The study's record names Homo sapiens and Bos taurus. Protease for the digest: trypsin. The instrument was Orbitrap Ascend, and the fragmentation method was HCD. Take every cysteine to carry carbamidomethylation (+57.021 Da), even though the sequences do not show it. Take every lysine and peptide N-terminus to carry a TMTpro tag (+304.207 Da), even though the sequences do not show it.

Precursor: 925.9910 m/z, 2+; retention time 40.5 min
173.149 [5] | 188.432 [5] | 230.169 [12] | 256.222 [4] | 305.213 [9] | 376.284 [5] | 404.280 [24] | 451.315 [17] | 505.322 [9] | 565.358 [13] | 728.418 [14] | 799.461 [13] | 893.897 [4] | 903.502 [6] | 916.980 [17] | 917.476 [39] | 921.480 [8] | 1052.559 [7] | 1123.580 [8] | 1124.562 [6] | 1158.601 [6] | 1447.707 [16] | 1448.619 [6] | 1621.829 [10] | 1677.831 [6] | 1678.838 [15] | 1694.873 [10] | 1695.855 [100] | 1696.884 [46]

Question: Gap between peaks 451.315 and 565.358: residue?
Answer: Peak-to-peak difference 114.043; matches asparagine (N), residue mass 114.043.

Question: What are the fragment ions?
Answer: 451.32 (y(1)) | 565.36 (y(2)) | 728.42 (y(3)) | 799.46 (y(4)) | 1158.60 (y(7)) | 1447.71 (y(10)) | 404.28 (b(1)) | 505.32 (b(2)) | 921.48 (b(6)) | 1123.58 (b(8)) | 903.50 (b(6)-H2O) | 376.28 (a(1)) | 916.98 (p-H2O^2) | 917.48 (p-NH3^2) | 305.21 (intact tag)

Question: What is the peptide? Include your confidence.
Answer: VTSTNNMAYNK
Est. probability: 99%
Close rivals: none close

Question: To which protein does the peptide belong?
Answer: PDZ and LIM domain protein 5 (PDLIM5, Q96HC4, Homo sapiens), residues 117 to 127.

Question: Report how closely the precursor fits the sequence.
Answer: Theory gives m/z 925.9999; the error is then -9.7 ppm.